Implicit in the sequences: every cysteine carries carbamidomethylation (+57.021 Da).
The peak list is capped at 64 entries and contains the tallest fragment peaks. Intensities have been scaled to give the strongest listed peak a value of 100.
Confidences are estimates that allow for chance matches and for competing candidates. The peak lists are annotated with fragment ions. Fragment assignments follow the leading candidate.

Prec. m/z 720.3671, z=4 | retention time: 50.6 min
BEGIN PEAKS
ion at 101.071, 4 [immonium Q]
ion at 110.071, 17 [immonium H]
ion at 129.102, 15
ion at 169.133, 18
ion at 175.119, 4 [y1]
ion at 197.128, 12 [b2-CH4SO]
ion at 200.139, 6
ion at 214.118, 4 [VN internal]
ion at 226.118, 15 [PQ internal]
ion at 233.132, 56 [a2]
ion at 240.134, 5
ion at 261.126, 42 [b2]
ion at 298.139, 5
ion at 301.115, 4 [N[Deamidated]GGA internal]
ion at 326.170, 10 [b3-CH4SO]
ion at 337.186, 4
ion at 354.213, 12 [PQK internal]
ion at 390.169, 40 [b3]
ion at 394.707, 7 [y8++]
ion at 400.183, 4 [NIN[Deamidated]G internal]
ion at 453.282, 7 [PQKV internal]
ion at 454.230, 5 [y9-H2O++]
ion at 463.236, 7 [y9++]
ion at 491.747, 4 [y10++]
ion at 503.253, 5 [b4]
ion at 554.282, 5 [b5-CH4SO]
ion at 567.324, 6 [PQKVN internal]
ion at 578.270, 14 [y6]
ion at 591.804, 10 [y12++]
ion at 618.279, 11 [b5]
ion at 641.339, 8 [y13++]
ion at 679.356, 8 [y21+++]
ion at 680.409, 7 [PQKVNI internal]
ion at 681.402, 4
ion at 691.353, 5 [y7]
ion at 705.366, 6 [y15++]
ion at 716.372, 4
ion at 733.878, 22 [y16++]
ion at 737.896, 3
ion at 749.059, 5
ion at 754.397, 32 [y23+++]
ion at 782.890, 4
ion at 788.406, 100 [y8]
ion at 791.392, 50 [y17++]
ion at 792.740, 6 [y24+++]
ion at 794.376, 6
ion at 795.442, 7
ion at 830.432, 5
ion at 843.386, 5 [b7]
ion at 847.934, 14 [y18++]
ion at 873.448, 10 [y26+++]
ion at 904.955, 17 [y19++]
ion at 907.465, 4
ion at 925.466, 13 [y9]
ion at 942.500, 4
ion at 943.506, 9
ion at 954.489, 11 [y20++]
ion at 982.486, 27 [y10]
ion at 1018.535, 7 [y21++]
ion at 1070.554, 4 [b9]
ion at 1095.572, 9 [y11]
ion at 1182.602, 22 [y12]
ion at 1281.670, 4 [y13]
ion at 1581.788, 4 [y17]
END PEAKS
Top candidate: M[Oxidation]LEIDPQKVNIN[Deamidated]GGAVSLGHPIGMSGAR
Probability: 99%
Matched intensity: 87%
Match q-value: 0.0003
Protein: Acetyl-CoA acetyltransferase, mitochondrial (ACAT1, P24752)
Species: Homo sapiens
Neutral mass: 2877.439 Da

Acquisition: The sample analysed here came from Homo sapiens. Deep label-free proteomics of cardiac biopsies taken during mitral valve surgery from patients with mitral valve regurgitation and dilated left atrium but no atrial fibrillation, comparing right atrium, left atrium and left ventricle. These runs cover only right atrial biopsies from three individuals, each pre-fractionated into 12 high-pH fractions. Sample details: material: right atrium biopsy; clinical group: mitral valve regurgitation; fraction: 2. enzyme=trypsin. Acquisition: HCD on Q Exactive.